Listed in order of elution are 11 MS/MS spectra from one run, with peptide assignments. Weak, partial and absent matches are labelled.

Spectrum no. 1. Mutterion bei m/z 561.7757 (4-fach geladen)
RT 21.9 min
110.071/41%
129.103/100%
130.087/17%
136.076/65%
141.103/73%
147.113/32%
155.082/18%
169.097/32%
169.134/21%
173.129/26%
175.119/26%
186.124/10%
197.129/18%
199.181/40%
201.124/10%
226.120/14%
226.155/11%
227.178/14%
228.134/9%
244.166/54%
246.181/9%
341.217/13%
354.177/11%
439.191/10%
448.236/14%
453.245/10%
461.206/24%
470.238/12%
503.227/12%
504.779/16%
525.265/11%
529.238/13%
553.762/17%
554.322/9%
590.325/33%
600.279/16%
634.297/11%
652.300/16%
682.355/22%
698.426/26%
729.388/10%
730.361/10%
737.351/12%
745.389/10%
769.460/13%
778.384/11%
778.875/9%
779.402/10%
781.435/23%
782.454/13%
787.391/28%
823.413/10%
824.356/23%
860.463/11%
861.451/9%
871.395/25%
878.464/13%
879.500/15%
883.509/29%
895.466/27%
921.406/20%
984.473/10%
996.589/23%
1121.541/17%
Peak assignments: 147.113 y1 +K, 470.238 y4 +HEG, 871.395 y8, 984.473 y9 +I, 1121.541 y10 +H, 787.391 y14 2+, 525.265 y14 3+, 169.097 b2 +AP, 600.279 b6, 129.103 y1-H2O, 130.087 y1-NH3, 186.124 y2-H2O, 778.384 y14-H2O 2+, 778.875 y14-NH3 2+, 141.103 a2, 354.177 internal PQQ, 453.245 internal PQQV, 503.227 internal PGYNA, 110.071 imm. H, 136.076 imm. Y
Rank 1: APPGYNAPQQVHITQGDHEGK, probable, 90%
Mods: none
Molecular formula: C97H146N30O32
Bond coverage: 8 of 20
Observed mass: 2243.074 Da

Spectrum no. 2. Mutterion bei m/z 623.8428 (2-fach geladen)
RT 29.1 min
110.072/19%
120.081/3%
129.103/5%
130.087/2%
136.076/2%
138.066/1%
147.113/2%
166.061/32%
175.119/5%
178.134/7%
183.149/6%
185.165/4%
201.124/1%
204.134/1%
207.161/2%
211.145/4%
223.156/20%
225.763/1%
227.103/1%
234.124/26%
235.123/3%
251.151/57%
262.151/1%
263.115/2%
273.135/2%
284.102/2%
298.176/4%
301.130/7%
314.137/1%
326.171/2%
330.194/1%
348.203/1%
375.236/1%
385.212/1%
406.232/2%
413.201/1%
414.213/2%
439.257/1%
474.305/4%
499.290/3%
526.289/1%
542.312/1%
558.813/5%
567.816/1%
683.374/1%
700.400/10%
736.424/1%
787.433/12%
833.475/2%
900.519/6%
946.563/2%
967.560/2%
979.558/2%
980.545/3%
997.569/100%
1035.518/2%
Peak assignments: 147.113 y1 +K, 204.134 y2 +G, 406.232 y4 +TT, 833.475 y9, 946.563 y10 +L, 542.312 y11 2+ +H, 301.130 b2 +YH, 414.213 b3 +L, 129.103 y1-H2O, 130.087 y1-NH3, 273.135 a2, 110.072 imm. H, 136.076 imm. Y
Rank 1: YHLGLTGVTTGK, probable, 90%
Mods: none
Molecular formula: C56H91N15O17
Bond coverage: 6 of 11
Observed mass: 1245.671 Da

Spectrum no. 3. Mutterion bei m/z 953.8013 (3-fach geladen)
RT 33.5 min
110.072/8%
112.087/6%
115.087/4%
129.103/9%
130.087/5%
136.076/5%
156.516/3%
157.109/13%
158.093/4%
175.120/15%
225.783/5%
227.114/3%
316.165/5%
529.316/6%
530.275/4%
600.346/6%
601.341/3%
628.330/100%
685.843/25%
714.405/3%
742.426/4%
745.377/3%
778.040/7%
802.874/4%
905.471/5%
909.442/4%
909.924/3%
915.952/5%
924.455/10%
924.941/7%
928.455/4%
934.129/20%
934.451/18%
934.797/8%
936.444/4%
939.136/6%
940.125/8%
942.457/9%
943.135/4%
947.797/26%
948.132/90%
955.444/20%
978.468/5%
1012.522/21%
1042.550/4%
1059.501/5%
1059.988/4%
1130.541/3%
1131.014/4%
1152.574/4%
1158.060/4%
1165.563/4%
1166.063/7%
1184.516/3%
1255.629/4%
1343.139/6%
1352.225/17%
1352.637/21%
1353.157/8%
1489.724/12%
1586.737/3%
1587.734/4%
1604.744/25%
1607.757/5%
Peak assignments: 175.120 y1 +R, 529.316 y5, 600.346 y6 +A, 1012.522 y10, 1255.629 y12 +SR, 628.330 y12 2+, 685.843 y13 2+ +D, 909.442 y17 2+, 1059.501 y19 2+ +YH, 1165.563 y21 2+ +LV, 530.275 b4, 742.426 b6 +LV, 905.471 b7 +Y, 1042.550 b8 +H, 1489.724 b12, 745.377 b12 2+, 1604.744 b13 +D, 802.874 b13 2+, 924.455 b15 2+ +SR, 1130.541 b19 2+, 1166.063 b20 2+ +A, 1343.139 b24 2+, 157.109 y1-H2O, 158.093 y1-NH3, 316.165 y3-NH3, 1586.737 b13-H2O, 1587.734 b13-NH3, 947.797 parent-H2O 3+, 948.132 parent-NH3 3+, 110.072 imm. H, 112.087 imm. R-NH3, 136.076 imm. Y
Rank 1: RPFELVYHGQFDDSRPSNNAPVTGR, probable, 90%
Mods: none
Molecular formula: C125H187N39O39
Bond coverage: 10 of 24
Observed mass: 2858.382 Da

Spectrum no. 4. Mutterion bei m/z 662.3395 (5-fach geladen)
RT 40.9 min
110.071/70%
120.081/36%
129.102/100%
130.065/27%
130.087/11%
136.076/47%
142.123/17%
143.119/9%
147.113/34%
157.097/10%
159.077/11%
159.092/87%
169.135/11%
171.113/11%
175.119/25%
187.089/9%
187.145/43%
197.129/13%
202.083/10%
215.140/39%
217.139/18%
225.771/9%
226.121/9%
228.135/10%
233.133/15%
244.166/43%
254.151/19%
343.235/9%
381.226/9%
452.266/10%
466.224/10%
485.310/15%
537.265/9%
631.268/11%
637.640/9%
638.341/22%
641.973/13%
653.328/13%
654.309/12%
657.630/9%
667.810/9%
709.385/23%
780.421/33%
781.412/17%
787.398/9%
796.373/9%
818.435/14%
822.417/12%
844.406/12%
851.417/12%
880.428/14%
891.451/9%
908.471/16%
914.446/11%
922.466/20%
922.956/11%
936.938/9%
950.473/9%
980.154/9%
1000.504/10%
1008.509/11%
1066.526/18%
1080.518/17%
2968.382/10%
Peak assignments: 147.113 y1 +K, 244.166 y2 +P, 381.226 y3 +H, 452.266 y4 +A, 638.341 y5 +W, 709.385 y6 +A, 780.421 y7 +A, 908.471 y8 +Q, 215.140 b2 +IT, 129.102 y1-H2O, 130.087 y1-NH3, 891.451 y8-NH3, 197.129 b2-H2O, 254.151 b3-H2O, 781.412 b16-NH3 2+, 1000.504 b21-H2O 2+, 187.145 a2, 157.097 internal GV, 159.077 internal TG, 202.083 internal SN, 466.224 internal AWAH, 110.071 imm. H, 159.092 imm. W
Rank 1: ITGVSNNAASQHLATLSGHTGPVWQAAWAHPK, probable, 90%
Mods: none
Molecular formula: C147H223N45O43
Bond coverage: 9 of 31
Observed mass: 3306.661 Da

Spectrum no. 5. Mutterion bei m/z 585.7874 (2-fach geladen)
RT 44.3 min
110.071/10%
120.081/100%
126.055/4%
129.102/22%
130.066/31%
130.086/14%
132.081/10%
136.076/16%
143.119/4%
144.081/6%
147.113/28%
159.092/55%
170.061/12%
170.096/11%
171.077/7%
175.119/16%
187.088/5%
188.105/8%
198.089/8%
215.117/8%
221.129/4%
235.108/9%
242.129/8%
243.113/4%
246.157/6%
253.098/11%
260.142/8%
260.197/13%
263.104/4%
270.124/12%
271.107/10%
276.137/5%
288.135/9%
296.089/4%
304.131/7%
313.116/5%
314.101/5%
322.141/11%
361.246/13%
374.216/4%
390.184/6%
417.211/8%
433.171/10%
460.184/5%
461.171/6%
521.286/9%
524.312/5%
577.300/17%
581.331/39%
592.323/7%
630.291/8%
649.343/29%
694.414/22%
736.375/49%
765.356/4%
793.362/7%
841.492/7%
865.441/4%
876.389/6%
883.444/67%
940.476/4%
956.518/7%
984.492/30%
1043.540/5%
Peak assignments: 175.119 y1 +R, 246.157 y2 +A, 374.216 y3 +Q, 521.286 y4 +F, 592.323 y5 +A, 649.343 y6 +G, 736.375 y7 +S, 883.444 y8 +F, 984.492 y9 +T, 288.135 b2 +WT, 865.441 y8-H2O, 270.124 b2-H2O, 260.142 a2, 235.108 internal FS, 276.137 internal FQ, 120.081 imm. F, 159.092 imm. W
Rank 1: WTFSGAFQAR, confident, 99%
Mods: none
Molecular formula: C55H75N15O14
Bond coverage: 9 of 9
Observed mass: 1169.560 Da
Another precursor seems to contribute: QSDFLGYTLK, 2+, precursor 586.30. Ions: 147.113 y1, 260.197 y2, 361.246 y3, 524.312 y4, 581.331 y5, 694.414 y6, 956.518 y8, 1043.540 y9

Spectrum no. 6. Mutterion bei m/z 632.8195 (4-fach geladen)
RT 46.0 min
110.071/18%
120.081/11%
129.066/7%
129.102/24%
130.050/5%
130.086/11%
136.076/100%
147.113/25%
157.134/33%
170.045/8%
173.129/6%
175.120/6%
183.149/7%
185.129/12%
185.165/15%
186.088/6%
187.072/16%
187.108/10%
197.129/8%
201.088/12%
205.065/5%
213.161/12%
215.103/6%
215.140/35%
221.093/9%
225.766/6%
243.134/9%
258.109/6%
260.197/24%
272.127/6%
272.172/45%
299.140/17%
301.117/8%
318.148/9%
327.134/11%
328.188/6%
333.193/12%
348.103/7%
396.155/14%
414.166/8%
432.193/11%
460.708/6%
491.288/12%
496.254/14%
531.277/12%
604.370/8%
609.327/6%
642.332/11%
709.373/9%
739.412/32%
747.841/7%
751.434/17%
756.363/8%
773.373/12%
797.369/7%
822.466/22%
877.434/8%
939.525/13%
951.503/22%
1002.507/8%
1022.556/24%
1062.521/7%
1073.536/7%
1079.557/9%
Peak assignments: 147.113 y1 +K, 260.197 y2 +I, 609.327 y5 +SFD, 1002.507 y10, 1073.536 y11 +A, 756.363 y15 2+, 877.434 y17 2+ +LE, 221.093 b2 +YG, 129.102 y1-H2O, 130.086 y1-NH3, 186.088 internal AGG, 301.117 internal GQD, 328.188 internal DVL, 110.071 imm. H, 120.081 imm. F, 136.076 imm. Y
Rank 1: YGQDVLVLESHDVAGGAAHSFDIK, probable, 90%
Mods: none
Molecular formula: C112H170N30O37
Bond coverage: 8 of 23
Observed mass: 2527.249 Da

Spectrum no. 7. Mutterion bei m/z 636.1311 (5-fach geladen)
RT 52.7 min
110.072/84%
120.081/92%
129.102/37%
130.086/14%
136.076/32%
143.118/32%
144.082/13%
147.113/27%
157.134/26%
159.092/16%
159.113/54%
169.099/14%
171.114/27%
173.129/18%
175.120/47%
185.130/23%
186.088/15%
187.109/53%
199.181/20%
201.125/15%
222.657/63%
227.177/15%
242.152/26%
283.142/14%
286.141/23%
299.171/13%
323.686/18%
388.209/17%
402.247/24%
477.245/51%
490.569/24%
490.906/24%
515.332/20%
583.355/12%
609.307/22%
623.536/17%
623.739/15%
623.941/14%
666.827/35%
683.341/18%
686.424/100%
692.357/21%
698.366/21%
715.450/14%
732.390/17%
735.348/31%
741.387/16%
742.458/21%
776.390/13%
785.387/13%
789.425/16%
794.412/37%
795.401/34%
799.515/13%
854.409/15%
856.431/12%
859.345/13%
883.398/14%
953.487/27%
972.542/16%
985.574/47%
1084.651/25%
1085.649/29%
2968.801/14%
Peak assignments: 175.120 y1 +R, 222.657 y3 2+ +IR, 323.686 y5 2+ +SD, 388.209 y6 2+ +E, 609.307 y10 2+, 666.827 y11 2+ +D, 735.348 y12 2+ +H, 490.569 y12 3+, 583.355 b5, 741.387 b13 2+, 692.357 b18 3+, 732.390 b13-H2O 2+, 789.425 b14-NH3 2+, 110.072 imm. H, 490.906 y12 3+ isotope
Rank 1: RLAEIIEM[Oxidation]IHTASLIHDDVLDESDIRR, probable, 90%
Mods: oxidation on M8
Molecular formula: C135H226N40O46S
Bond coverage: 10 of 26
Observed mass: 3175.619 Da

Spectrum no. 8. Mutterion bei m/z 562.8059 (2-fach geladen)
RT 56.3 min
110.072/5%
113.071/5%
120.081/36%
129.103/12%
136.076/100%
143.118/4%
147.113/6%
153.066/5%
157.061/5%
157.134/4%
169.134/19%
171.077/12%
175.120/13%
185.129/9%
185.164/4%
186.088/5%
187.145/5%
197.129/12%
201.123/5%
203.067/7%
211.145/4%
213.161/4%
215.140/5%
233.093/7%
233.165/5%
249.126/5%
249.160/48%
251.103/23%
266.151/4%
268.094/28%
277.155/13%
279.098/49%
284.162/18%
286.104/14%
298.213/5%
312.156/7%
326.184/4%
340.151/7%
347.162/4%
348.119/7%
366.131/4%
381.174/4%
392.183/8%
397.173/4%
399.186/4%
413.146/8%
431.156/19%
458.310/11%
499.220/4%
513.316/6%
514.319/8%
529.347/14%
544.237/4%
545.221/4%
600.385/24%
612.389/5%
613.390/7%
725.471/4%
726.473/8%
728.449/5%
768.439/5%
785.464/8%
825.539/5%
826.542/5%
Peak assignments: 175.120 y1 +R, 458.310 y4 +GLL, 529.347 y5 +A, 600.385 y6 +A, 728.449 y7 +Q, 785.464 y8 +G, 340.151 b3 +[Gln->pyro-Glu]-QDI, 397.173 b4 +G, 768.439 y8-NH3, 312.156 a3
Rank 1: [Gln->pyro-Glu]-QDIGQAAGLLR, probable, 90%
Mods: cyclisation to pyroglutamate on the N-terminus
Molecular formula: C48H81N15O16
Bond coverage: 6 of 10
Observed mass: 1123.597 Da

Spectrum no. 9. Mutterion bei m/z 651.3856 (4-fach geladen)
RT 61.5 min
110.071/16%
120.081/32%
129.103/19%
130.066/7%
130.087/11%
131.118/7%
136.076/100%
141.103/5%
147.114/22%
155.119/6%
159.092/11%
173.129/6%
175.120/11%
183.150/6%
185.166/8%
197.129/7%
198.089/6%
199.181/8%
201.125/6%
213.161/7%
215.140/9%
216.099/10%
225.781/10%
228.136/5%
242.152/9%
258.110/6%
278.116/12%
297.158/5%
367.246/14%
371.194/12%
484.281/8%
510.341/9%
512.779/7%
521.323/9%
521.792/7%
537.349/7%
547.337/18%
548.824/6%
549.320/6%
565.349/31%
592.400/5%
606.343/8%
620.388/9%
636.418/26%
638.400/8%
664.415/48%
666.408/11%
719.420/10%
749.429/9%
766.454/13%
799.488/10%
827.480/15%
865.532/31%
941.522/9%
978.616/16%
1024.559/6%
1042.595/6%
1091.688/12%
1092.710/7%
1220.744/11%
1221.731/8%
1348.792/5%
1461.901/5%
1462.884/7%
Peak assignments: 147.114 y1 +K, 510.341 y4 +HLI, 638.400 y5 +Q, 766.454 y6 +Q, 865.532 y7 +V, 978.616 y8 +I, 1091.688 y9 +L, 1220.744 y10 +E, 1348.792 y11 +Q, 1461.901 y12 +L, 367.246 b3 +RPI, 565.349 b5 +PT, 664.415 b6 +V, 827.480 b7 +Y, 941.522 b8 +N, 521.792 b9 2+ +T, 129.103 y1-H2O, 130.087 y1-NH3, 749.429 y6-NH3, 175.120 b3-H2O 2+, 547.337 b5-H2O, 1024.559 b9-H2O, 512.779 b9-H2O 2+, 537.349 a5, 636.418 a6, 799.488 a7, 173.129 internal TV-CO, 185.166 internal VL-CO, 198.089 internal NT-H2O, 201.125 internal TV, 213.161 internal VL, 216.099 internal NT, 228.136 internal VQ, 242.152 internal LQ, 258.110 internal QE, 278.116 internal YN, 371.194 internal LQE, 484.281 internal LQEL, 110.071 imm. H, 136.076 imm. Y
Rank 1: RPIPTVYNTVLQELIVQQHLIK, confident, 99%
Mods: none
Molecular formula: C120H200N32O32
Bond coverage: 16 of 21
Observed mass: 2601.513 Da

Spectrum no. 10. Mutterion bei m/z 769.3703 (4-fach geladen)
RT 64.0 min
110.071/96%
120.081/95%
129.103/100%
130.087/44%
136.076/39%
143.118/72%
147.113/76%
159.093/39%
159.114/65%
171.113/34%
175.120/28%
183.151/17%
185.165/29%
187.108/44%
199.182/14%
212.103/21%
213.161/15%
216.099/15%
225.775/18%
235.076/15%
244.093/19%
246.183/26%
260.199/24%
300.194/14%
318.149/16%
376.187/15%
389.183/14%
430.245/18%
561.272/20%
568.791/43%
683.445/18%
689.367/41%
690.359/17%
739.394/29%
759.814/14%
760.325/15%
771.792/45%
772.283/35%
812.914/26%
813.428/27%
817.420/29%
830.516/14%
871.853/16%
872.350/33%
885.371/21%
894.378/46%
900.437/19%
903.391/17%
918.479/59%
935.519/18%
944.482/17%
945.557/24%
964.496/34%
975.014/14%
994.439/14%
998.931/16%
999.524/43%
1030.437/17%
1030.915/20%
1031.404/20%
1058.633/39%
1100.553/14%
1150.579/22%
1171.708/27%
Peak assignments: 175.120 y1 +R, 689.367 y7, 817.420 y8 +Q, 964.496 y9 +F, 1150.579 y10 +W, 244.093 b2 +NE, 216.099 a2, 120.081 imm. F, 159.093 imm. W
Rank 1: NEGFVEVLAAQQSPENPNWFQGTADAVR, possible, 60%
Observed mass: 3073.452 Da
Another precursor seems to contribute: KGM[Oxidation]LDPLEVHLLDFPNIVIK, 3+, precursor 769.77. Ions: 147.113 y1, 260.199 y2, 561.272 b5, 830.516 y7, 999.524 b9, 1058.633 y9

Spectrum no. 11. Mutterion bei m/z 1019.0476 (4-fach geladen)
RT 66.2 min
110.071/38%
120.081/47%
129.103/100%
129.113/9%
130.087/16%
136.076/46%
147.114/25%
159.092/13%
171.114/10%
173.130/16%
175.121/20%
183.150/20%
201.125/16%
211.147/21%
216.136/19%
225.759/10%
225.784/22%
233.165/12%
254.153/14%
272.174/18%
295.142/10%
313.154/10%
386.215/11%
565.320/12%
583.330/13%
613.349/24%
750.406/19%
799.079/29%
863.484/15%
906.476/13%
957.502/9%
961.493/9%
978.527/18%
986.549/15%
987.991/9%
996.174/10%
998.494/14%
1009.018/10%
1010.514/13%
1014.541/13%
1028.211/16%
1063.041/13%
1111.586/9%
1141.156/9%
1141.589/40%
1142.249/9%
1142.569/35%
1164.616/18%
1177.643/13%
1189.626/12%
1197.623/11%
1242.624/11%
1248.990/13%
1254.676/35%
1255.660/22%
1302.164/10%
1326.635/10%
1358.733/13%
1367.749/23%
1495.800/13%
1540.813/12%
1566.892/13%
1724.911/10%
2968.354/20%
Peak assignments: 175.121 y1 +R, 272.174 y2 +P, 386.215 y3 +N, 613.349 y5 +QV, 750.406 y6 +H, 863.484 y7 +L, 978.527 y8 +D, 1141.589 y9 +Y, 1254.676 y10 +I, 1367.749 y11 +L, 1495.800 y12 +Q, 1540.813 y26 2+, 583.330 b6, 1197.623 b22 2+, 961.493 y8-NH3, 313.154 b3-NH3, 565.320 b6-H2O, 1010.514 b19-NH3 2+, 1014.541 parent-H2O 4+, 254.153 internal PGV, 110.071 imm. H, 136.076 imm. Y
Rank 1: NSKPGVPLISPPPHHDIYSIEDLAQLIYDLHQVNPR, probable, 90%
Mods: none
Molecular formula: C185H286N50O54
Bond coverage: 14 of 35
Observed mass: 4072.161 Da

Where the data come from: Peptides were produced with trypsin as the protease. Precursor fragmentation: HCD.